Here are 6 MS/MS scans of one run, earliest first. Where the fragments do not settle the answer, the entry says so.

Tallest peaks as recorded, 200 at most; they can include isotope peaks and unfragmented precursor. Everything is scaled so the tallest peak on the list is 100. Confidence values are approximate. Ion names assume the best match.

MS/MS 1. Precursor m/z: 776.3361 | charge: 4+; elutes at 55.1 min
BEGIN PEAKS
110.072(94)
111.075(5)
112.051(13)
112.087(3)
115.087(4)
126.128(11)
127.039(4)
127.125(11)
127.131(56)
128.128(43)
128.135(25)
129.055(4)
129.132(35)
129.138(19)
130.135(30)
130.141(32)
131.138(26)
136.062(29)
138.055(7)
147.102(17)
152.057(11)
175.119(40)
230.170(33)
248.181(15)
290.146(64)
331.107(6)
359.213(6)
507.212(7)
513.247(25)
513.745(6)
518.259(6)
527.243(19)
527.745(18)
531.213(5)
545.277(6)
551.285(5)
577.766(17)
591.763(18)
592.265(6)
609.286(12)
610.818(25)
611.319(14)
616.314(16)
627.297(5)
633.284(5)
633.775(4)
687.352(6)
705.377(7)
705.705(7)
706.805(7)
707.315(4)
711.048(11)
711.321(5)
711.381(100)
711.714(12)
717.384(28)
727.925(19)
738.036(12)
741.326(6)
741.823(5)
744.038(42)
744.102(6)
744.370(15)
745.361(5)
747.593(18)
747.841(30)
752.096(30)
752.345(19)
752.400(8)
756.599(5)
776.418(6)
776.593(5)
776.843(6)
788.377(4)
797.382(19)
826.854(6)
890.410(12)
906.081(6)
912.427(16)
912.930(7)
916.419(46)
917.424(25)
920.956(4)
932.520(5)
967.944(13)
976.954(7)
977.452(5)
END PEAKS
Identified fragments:
y1 175.119
y2 290.146
y4 518.259
y5 633.284
y8(2+) 610.818
b1 359.213
b3 545.277
b4 616.314
b5 687.352
b8 916.419
b9(2+) 527.243
b10(2+) 591.763
b12(2+) 706.805
b13-H3PO4(2+) 741.326
immonium H 110.072
immonium R-NH3 112.087
cleaved tag 230.170
reporter ion 126.128
reporter ion 127.125
reporter ion 127.131
reporter ion 128.128
reporter ion 128.135
reporter ion 129.132
reporter ion 129.138
reporter ion 130.135
reporter ion 130.141
reporter ion 131.138
immonium H+i 111.075
b9(2+)+i 527.745
b10(2+)+i 592.265
y8(2+)+i 611.319
b13-H3PO4(2+)+i 741.823
b8+i 917.424
Interpretation: (tmt)-EGEAAGGDHETES(ph)TSDK(tmt)ETDIDDR (prob. 40%); else (tmt)-EGEAAGGDHETESTS(ph)DK(tmt)ETDIDDR (prob. 25%); else (tmt)-EGEAAGGDHETEST(ph)SDK(tmt)ETDIDDR (prob. 10%); else (tmt)-EGEAAGGDHET(ph)ESTSDK(tmt)ETDIDDR (prob. 10%)
Localization is not certain.

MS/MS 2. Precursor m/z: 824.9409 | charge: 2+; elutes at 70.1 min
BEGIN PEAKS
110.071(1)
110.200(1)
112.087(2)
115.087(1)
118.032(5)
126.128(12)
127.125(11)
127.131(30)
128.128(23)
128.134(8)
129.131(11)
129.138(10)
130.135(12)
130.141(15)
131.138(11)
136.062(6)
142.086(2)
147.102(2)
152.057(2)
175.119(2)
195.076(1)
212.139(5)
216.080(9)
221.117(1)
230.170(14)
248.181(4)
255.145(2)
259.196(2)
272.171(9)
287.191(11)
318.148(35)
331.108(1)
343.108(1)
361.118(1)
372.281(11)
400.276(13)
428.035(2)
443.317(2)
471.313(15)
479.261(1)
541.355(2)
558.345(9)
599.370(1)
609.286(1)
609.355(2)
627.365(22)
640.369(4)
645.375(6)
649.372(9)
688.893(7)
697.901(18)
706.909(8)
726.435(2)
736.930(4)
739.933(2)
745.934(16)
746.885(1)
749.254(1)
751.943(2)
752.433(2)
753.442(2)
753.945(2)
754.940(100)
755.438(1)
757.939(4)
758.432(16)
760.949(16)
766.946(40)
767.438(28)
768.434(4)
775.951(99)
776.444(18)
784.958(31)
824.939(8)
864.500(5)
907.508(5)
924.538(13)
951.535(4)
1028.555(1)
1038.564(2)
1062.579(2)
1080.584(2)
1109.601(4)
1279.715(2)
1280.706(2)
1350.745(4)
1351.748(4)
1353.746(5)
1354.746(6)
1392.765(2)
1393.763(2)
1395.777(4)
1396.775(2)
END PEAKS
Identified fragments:
y1 175.119
y2 272.171
y4 541.355
y7 726.435
y9 924.538
b1 287.191
b2 400.276
b3 471.313
b4 558.345
y2-NH3 255.145
y9-NH3 907.508
y11-H3PO4 1080.584
b5-H3PO4 627.365
b12-H3PO4(2+) 640.369
b13-H3PO4(2+) 688.893
a1 259.196
a2 372.281
a3 443.317
prec-H3PO4(2+) 775.951
prec(2+) 824.939
immonium R-NH3 112.087
cleaved tag 230.170
reporter ion 126.128
reporter ion 127.125
reporter ion 127.131
reporter ion 128.128
reporter ion 128.134
reporter ion 129.131
reporter ion 129.138
reporter ion 130.135
reporter ion 130.141
reporter ion 131.138
Interpretation: (tmt)-GLASS(ph)PTGGALRPR (prob. 95%)

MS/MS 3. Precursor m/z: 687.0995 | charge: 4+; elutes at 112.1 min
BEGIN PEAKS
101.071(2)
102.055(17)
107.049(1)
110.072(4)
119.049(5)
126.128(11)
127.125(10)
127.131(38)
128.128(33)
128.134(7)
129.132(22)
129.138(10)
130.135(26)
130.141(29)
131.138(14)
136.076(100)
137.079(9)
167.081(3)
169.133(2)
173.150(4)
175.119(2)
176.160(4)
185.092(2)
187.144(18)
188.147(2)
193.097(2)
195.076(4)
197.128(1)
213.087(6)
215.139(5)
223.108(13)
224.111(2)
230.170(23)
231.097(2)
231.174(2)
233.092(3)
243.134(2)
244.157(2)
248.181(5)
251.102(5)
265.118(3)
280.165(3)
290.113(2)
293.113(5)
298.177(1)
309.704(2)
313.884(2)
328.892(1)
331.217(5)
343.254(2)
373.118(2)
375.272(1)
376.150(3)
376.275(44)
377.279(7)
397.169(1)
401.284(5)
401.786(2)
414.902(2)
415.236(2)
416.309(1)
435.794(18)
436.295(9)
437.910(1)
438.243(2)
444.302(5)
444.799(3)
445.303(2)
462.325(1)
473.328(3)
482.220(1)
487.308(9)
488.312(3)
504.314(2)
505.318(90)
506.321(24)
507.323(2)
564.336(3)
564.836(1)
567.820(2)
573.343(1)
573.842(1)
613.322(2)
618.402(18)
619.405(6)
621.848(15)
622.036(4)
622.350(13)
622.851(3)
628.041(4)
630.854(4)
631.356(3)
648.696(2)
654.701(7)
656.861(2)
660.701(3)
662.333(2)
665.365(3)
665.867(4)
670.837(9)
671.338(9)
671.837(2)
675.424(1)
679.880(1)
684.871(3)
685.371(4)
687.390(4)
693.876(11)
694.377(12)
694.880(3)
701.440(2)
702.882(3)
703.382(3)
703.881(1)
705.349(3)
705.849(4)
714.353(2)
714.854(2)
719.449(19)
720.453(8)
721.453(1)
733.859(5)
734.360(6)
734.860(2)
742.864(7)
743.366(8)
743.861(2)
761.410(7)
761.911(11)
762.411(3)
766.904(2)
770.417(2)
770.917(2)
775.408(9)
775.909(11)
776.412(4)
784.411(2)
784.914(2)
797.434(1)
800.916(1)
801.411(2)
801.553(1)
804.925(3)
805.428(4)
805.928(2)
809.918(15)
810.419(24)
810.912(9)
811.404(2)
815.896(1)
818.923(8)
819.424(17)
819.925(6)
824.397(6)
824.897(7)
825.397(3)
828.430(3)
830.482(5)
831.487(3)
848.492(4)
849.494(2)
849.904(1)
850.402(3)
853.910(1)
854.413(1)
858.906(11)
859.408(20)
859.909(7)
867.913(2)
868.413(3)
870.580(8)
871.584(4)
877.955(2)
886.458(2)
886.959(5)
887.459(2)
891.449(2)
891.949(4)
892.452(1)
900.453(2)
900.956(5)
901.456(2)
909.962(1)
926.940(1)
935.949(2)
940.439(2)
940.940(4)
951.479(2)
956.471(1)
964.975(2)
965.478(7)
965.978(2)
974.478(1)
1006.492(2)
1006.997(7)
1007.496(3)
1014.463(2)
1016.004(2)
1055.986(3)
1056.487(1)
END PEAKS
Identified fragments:
y1 376.275
y2 505.318
y3 618.402
y3(2+) 309.704
y4 719.449
y5 848.492
b1 331.217
b2 444.302
b3 801.553
b3(2+) 401.284
b6(2+) 613.322
b7(2+) 670.837
b8(2+) 714.353
b9(2+) 742.864
b10(2+) 824.397
b11(2+) 867.913
y2-H2O 487.308
y2-H2O(2+) 244.157
y4-H2O 701.440
y5-H2O 830.482
b4-H3PO4 870.580
b4-H3PO4(2+) 435.794
b6-H3PO4(2+) 564.336
b7-H3PO4(2+) 621.848
b8-H3PO4(2+) 665.365
b8-H2O(2+) 705.349
b9-H3PO4(2+) 693.876
b9-H2O(2+) 733.859
b10-H3PO4(2+) 775.408
b11-H3PO4(2+) 818.923
b11-H2O(2+) 858.906
b12-H3PO4(2+) 900.453
b12-H2O(2+) 940.439
b13-H3PO4(2+) 964.975
a2 416.309
internal-TI-CO 187.144
internal-TI-H2O 197.128
internal-ET-H2O 213.087
internal-TI 215.139
internal-YS-CO 223.108
internal-ET 231.097
internal-YS-H2O 233.092
internal-IE 243.134
internal-YS 251.102
internal-YE-CO 265.118
internal-YE 293.113
internal-PC(cam)D 373.118
immonium E 102.055
immonium Y 136.076
cleaved tag 230.170
reporter ion 126.128
reporter ion 127.125
reporter ion 127.131
reporter ion 128.128
reporter ion 128.134
reporter ion 129.132
reporter ion 129.138
reporter ion 130.135
reporter ion 130.141
reporter ion 131.138
immonium Y+i 137.079
internal-TI-CO+i 188.147
internal-YS-CO+i 224.111
cleaved tag+i 231.174
y1+i 377.279
b3(2+)+i 401.786
b4-H3PO4(2+)+i 436.295
b2+i 445.303
y2-H2O+i 488.312
y2+i 506.321
y2+2i 507.323
b6-H3PO4(2+)+i 564.836
y3+i 619.405
b7-H3PO4(2+)+i 622.350
b7-H3PO4(2+)+2i 622.851
b8-H3PO4(2+)+i 665.867
b7(2+)+i 671.338
b7(2+)+2i 671.837
b9-H3PO4(2+)+i 694.377
b9-H3PO4(2+)+2i 694.880
b8-H2O(2+)+i 705.849
b8(2+)+i 714.854
y4+i 720.453
y4+2i 721.453
b9-H2O(2+)+i 734.360
b9-H2O(2+)+2i 734.860
b9(2+)+i 743.366
b9(2+)+2i 743.861
b10-H3PO4(2+)+i 775.909
b10-H3PO4(2+)+2i 776.412
b10(2+)+i 824.897
b10(2+)+2i 825.397
y5-H2O+i 831.487
y5+i 849.494
b11-H2O(2+)+i 859.408
b11-H2O(2+)+2i 859.909
b11(2+)+i 868.413
b4-H3PO4+i 871.584
Interpretation: (tmt)-TIK(tmt)S(ph)PC(cam)DSGYSYETIEK(tmt) (prob. 99%)

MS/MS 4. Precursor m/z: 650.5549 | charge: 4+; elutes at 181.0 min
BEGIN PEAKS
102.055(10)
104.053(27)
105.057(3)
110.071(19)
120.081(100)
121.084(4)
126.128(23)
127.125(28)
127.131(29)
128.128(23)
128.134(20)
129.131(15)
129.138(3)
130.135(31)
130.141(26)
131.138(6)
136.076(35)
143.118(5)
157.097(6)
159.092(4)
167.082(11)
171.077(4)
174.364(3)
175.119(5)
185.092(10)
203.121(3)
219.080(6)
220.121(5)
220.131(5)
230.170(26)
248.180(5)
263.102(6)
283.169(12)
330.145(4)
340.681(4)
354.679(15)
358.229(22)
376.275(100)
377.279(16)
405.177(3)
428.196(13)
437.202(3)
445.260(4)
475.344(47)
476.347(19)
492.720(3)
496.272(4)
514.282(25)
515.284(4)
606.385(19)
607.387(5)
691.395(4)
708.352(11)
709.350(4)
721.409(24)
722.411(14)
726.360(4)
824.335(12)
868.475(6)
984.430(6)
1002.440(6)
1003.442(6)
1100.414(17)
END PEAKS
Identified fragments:
y1 376.275
y2 475.344
y3 606.385
y4 721.409
y5 868.475
b2 358.229
b3 445.260
b6 824.335
b8 1100.414
b4-H3PO4 514.282
b6-H3PO4 726.360
b8-H3PO4 1002.440
internal-PS-CO 157.097
internal-PS-H2O 167.082
internal-PS 185.092
internal-FD 263.102
internal-PSYG 405.177
immonium E 102.055
immonium M 104.053
immonium F 120.081
immonium Y 136.076
cleaved tag 230.170
reporter ion 126.128
reporter ion 127.125
reporter ion 127.131
reporter ion 128.128
reporter ion 128.134
reporter ion 129.131
reporter ion 129.138
reporter ion 130.135
reporter ion 130.141
reporter ion 131.138
immonium M+i 105.057
immonium F+i 121.084
y1+i 377.279
y2+i 476.347
b4-H3PO4+i 515.284
y3+i 607.387
y4+i 722.411
b8-H3PO4+i 1003.442
Interpretation: (tmt)-GASS(ph)PDM(ox)EPSYGGGLFDMVK(tmt) (prob. 99%)

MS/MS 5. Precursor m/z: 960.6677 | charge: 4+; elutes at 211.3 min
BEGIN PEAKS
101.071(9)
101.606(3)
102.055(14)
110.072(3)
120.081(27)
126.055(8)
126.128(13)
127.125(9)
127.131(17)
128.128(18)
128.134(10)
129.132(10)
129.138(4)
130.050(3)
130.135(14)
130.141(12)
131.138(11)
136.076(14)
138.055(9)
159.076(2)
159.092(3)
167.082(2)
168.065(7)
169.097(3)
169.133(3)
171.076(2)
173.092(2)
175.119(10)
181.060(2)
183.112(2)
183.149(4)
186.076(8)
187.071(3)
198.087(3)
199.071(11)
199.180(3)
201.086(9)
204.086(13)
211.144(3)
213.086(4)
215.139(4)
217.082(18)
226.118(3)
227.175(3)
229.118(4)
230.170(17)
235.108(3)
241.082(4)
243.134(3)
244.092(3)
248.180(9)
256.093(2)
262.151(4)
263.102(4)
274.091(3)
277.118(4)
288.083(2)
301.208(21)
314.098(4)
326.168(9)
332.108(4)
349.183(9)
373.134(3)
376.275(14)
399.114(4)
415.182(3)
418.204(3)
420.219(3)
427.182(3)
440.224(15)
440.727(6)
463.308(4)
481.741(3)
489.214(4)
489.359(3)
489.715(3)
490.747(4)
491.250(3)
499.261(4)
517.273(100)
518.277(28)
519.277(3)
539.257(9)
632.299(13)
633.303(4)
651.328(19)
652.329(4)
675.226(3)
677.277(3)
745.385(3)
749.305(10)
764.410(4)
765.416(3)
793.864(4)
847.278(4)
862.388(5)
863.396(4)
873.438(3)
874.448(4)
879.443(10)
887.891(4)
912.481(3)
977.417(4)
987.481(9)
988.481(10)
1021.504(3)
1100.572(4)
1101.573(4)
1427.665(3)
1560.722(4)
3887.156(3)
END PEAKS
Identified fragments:
y1 175.119
y2 262.151
y3 349.183
y4 420.219
y5 517.273
y6 632.299
y7 745.385
y8 873.438
y9 987.481
y10 1100.572
b1 301.208
b5 847.278
y5-H2O 499.261
y13-NH3 1427.665
b5-H3PO4 749.305
b6-H3PO4 862.388
b7-H3PO4 977.417
internal-GDD 288.083
internal-DTD-H2O 314.098
internal-LDP 326.168
internal-DTD 332.108
internal-DAEG 373.134
immonium Q 101.071
immonium E 102.055
immonium F 120.081
cleaved tag 230.170
reporter ion 126.128
reporter ion 127.125
reporter ion 127.131
reporter ion 128.128
reporter ion 128.134
reporter ion 129.132
reporter ion 129.138
reporter ion 130.135
reporter ion 130.141
reporter ion 131.138
y5+i 518.277
y5+2i 519.277
y6+i 633.303
b6-H3PO4+i 863.396
y9+i 988.481
y10+i 1101.573
Interpretation: (tmt)-APS(ph)S(ph)DLDTDAEGDDFELLDQSELNQLDPASSR (prob. 90%)

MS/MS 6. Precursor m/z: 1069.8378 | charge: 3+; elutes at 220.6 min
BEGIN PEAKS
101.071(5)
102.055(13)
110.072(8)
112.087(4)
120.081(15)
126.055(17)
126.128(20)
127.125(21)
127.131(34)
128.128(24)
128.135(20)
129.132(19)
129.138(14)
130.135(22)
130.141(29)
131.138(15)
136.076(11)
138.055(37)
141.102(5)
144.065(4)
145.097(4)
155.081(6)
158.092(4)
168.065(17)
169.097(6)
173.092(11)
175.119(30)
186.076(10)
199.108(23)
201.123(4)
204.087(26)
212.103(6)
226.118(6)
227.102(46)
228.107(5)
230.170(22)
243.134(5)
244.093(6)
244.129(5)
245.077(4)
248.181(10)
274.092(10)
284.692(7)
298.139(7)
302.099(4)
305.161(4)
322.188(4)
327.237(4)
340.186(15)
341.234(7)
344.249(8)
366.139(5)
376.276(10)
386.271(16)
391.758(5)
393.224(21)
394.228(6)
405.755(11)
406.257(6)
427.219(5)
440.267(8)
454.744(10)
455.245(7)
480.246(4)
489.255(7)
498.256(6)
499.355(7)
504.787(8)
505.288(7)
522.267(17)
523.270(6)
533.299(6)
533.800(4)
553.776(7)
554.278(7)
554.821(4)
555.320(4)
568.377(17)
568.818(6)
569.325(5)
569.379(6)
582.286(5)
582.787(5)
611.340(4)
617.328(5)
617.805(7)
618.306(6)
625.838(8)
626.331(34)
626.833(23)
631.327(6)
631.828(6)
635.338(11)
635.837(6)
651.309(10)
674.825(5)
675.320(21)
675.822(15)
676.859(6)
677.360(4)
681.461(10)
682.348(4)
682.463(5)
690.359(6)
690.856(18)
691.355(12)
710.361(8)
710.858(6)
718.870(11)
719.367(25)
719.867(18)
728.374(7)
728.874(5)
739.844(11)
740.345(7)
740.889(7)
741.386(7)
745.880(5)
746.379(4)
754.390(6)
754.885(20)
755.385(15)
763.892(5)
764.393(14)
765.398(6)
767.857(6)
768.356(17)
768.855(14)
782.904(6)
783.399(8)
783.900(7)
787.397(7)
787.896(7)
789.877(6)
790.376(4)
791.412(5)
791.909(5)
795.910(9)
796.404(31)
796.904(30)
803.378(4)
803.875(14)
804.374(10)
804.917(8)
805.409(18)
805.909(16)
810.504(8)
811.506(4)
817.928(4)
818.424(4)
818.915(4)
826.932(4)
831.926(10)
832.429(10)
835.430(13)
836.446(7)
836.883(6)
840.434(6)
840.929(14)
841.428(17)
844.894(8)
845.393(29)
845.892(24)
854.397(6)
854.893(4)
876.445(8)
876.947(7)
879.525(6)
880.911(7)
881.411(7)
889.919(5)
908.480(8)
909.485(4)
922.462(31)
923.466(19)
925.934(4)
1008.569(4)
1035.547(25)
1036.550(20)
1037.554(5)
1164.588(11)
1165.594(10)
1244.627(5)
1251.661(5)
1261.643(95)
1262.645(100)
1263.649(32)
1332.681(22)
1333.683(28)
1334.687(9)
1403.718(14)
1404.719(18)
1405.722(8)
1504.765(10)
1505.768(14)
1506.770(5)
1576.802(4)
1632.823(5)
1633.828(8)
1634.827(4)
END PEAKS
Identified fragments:
y1 175.119
y2 322.188
y3 393.224
y4 522.267
y5 651.309
y6 764.393
y7 835.430
y8 922.462
y9 1035.547
y10 1164.588
y11 1261.643
y11(2+) 631.327
y12 1332.681
y13 1403.718
y14 1504.765
y16 1632.823
b1 386.271
b2 499.355
b5 908.480
b5(2+) 454.744
y1-NH3 158.092
y2-NH3 305.161
y11-NH3 1244.627
b3-H3PO4 568.377
b3-H3PO4(2+) 284.692
b4-H3PO4 681.461
b4-H3PO4(2+) 341.234
b5-H3PO4 810.504
b5-H3PO4(2+) 405.755
b6-H3PO4(2+) 489.255
b7-H3PO4(2+) 553.776
b8-H3PO4(2+) 582.286
b9-H3PO4(2+) 617.805
b10-H3PO4(2+) 674.825
b12-H3PO4(2+) 767.857
b13-H3PO4(2+) 803.378
internal-ATA-H2O 226.118
internal-ATA 244.129
internal-APE 298.139
internal-PEL 340.186
internal-PELS 427.219
internal-PELSA 498.256
internal-PELSAL 611.340
immonium E 102.055
immonium R-NH3 112.087
immonium F 120.081
cleaved tag 230.170
reporter ion 126.128
reporter ion 127.125
reporter ion 127.131
reporter ion 128.128
reporter ion 128.135
reporter ion 129.132
reporter ion 129.138
reporter ion 130.135
reporter ion 130.141
reporter ion 131.138
y3+i 394.228
b5-H3PO4(2+)+i 406.257
b5(2+)+i 455.245
y4+i 523.270
b7-H3PO4(2+)+i 554.278
b3-H3PO4+i 569.379
b8-H3PO4(2+)+i 582.787
b9-H3PO4(2+)+i 618.306
y11(2+)+i 631.828
b4-H3PO4+i 682.463
y6+i 765.398
b5-H3PO4+i 811.506
b5+i 909.485
y8+i 923.466
y9+i 1036.550
y9+2i 1037.554
y10+i 1165.594
y11+i 1262.645
y11+2i 1263.649
y12+i 1333.683
y12+2i 1334.687
y13+i 1404.719
y13+2i 1405.722
y14+i 1505.768
y14+2i 1506.770
y16+i 1633.828
y16+2i 1634.827
Interpretation: (tmt)-RLS(ph)LES(ph)EGANEGATAAPELSALEEAFR (prob. 99%)

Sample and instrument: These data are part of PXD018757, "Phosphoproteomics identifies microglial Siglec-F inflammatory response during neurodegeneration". Source organism: Mus musculus. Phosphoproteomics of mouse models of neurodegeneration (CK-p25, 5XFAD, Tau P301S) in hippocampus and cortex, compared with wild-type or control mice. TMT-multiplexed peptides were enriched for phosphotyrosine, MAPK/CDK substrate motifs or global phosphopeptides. Recorded for this sample: method: TMT labelled, phosphopeptide enrichment, LC-MS/MS. Proteins were cut into peptides with trypsin. The fragments were produced by HCD.